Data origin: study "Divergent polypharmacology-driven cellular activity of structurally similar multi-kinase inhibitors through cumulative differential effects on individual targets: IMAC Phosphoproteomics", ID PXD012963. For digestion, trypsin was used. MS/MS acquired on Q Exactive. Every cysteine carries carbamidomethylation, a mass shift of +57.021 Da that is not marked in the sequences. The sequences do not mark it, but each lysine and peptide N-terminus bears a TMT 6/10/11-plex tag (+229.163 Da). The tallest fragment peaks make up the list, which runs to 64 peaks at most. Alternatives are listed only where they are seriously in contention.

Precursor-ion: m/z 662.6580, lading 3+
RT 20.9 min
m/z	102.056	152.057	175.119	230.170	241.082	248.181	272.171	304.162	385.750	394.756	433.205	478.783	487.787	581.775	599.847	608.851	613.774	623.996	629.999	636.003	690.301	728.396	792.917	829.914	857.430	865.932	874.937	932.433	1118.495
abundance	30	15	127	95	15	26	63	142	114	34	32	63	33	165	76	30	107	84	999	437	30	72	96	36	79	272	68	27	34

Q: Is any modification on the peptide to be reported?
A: Yes, as follows: phosphorylation on S4.

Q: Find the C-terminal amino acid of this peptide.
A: R = arginine.

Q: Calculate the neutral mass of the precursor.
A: Neutral mass = 3 × (m/z − 1.00728) = 1984.952 Da.

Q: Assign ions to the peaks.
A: {"175.119": "y1 +R", "304.162": "y2 +E", "433.205": "y3 +E", "690.301": "y5 +QE", "932.433": "y7 +LE", "1118.495": "y9 +GE", "385.750": "b4-H3PO4²⁺", "478.783": "b6-H3PO4²⁺", "599.847": "b8-H3PO4²⁺", "728.396": "b10-H3PO4²⁺", "792.917": "b11-H3PO4²⁺", "629.999": "prec-H3PO4³⁺", "102.056": "E immonium", "230.170": "intact tag"}

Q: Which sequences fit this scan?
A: {"GGKS[Phospho]GELEQEEER": "very strong, 99%"}

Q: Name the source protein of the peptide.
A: Chromogranin-A (CHGA, P10645), residues 319 to 331.

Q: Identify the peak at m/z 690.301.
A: m/z: 690.301 | Ion: y5 | Description: the last 5 residues (QEEER), charge 1+